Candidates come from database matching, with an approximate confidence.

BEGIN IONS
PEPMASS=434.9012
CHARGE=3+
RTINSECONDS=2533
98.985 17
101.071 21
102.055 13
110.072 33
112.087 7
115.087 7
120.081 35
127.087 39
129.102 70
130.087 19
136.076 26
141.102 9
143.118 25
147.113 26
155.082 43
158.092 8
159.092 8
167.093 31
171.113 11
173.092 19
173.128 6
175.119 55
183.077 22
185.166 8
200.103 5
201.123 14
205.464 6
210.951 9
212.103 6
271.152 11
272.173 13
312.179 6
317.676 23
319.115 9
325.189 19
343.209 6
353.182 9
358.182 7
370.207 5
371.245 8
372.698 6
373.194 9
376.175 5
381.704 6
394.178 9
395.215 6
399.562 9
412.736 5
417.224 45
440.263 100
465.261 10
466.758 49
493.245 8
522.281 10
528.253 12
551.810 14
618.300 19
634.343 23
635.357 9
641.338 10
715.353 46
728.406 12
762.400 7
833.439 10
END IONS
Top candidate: EAGLVAQH[+57.0215]PPAR
ID confidence: very likely, 90%
PTMs: carbamidomethylation on H8 | Formula: C56H91N19O17 | Monoisotopic mass: 1301.6840 Da | Intensity explained: 42% | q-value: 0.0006 | Protein match: Protein cholesin (CHLSN, Q9BRJ6) | Order not fixed by the main ion series: E1-A2, G3-L4, P10-A11
Peaks accounted for: imm(Q) 101.071; a1 102.055; imm(H) 110.072; imm(R-NH3) 112.087; y1-NH3 158.092; a2 173.092; y1 175.119; b2-H2O 183.077; y5++ 317.676; y3 343.209; b4-H2O 353.182; y6-NH3++ 373.194; y6++ 381.704; y7++ 417.224; y4 440.263; y8++ 466.758; y10++ 551.810; y5 634.343; y6 762.400; y7 833.439

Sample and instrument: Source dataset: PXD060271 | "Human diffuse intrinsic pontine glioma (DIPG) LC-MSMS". The sample derives from Homo sapiens. Sample conditions: material: cells; extract: anti-Flag immunoprecipitation. Protease for the digest: trypsin. The instrument in this experiment was Q Exactive HF; ions were fragmented by HCD.